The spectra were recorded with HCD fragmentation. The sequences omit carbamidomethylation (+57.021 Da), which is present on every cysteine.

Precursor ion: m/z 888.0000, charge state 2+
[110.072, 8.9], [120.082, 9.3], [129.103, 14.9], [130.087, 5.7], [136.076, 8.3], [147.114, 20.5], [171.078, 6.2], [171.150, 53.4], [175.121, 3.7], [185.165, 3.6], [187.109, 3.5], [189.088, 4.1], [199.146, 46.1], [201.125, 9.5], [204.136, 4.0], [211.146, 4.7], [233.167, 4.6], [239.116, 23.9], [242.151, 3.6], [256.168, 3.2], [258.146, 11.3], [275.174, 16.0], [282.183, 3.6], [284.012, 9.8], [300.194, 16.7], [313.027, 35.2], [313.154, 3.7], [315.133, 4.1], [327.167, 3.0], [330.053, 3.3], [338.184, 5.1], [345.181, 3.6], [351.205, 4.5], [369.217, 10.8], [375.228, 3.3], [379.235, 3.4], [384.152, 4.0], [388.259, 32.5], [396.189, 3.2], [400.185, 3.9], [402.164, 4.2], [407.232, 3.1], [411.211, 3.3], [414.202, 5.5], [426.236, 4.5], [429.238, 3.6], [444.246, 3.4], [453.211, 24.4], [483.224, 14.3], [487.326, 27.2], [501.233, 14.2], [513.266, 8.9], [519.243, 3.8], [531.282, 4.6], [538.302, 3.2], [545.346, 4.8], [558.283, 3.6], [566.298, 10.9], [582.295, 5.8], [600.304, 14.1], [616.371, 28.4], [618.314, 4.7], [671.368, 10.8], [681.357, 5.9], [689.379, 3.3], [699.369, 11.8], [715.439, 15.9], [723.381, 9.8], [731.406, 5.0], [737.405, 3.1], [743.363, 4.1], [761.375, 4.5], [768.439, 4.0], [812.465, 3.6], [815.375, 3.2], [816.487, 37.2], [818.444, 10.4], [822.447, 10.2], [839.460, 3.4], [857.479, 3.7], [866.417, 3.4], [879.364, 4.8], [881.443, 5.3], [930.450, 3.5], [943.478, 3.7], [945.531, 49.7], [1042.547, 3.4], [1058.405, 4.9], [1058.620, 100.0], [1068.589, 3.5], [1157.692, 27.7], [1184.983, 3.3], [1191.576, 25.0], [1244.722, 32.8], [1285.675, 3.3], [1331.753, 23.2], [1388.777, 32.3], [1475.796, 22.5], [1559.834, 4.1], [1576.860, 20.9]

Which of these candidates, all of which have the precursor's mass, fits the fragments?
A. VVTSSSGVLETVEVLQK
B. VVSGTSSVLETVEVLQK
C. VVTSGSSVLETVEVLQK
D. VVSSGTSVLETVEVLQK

The answer is VVTSGSSVLETVEVLQK, option C. b and y ions matched: 16 for A, 17 for B, 20 for C and 15 for D.

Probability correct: 99%
Matched peaks: y1-H2O+ (129.103) | y1-NH3+ (130.087) | y1+ (147.114) | internal TS-H2O (171.078) | a2+ (171.150) | internal SV (187.109) | internal TS (189.088) | b2+ (199.146) | internal VT (201.125) | internal LQ (242.151) | y2-NH3+ (258.146) | y2+ (275.174) | b3-H2O+ (282.183) | b3+ (300.194) | internal VTSG (345.181) | b4-H2O+ (369.217) | y3+ (388.259) | b5-H2O+ (426.236) | internal SVLE (429.238) | b5+ (444.246) | y4+ (487.326) | b6-H2O+ (513.266) | b6+ (531.282) | b7-H2O+ (600.304) | y5+ (616.371) | b7+ (618.314) | b8-H2O+ (699.369) | y6+ (715.439) | b9-H2O+ (812.465) | y7+ (816.487) | y8+ (945.531) | b11-H2O+ (1042.547) | y9+ (1058.620) | y10+ (1157.692) | y11+ (1244.722) | y12+ (1331.753) | y13+ (1388.777) | y14+ (1475.796) | y15-NH3+ (1559.834) | y15+ (1576.860)